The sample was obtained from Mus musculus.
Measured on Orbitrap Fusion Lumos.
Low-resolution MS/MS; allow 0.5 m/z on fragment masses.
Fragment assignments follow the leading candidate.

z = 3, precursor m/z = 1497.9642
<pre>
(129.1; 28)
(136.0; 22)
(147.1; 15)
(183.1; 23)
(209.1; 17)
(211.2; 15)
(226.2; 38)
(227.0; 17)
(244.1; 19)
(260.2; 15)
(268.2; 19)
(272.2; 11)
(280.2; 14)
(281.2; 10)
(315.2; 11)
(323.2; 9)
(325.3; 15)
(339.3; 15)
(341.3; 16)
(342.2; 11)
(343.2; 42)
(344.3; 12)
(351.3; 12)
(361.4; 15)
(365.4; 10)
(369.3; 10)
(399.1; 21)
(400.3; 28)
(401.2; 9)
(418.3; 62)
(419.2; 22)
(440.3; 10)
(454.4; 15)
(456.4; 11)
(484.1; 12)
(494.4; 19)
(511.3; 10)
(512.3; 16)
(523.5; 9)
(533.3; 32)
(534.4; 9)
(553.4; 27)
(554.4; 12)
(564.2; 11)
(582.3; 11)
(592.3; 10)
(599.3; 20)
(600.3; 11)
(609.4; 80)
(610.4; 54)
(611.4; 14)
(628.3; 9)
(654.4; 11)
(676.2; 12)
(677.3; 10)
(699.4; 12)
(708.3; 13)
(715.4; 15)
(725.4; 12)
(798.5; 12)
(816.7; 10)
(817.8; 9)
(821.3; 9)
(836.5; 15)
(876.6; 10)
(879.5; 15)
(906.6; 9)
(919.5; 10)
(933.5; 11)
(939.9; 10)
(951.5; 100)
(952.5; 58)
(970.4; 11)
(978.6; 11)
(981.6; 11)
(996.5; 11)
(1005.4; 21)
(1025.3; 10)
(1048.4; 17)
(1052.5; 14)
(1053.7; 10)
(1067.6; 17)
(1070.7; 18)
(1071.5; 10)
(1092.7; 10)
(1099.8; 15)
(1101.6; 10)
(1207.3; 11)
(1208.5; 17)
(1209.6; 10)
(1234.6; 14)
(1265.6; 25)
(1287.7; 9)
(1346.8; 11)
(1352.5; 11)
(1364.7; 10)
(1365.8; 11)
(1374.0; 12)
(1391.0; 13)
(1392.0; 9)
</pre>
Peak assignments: none
Putative peptide: not identified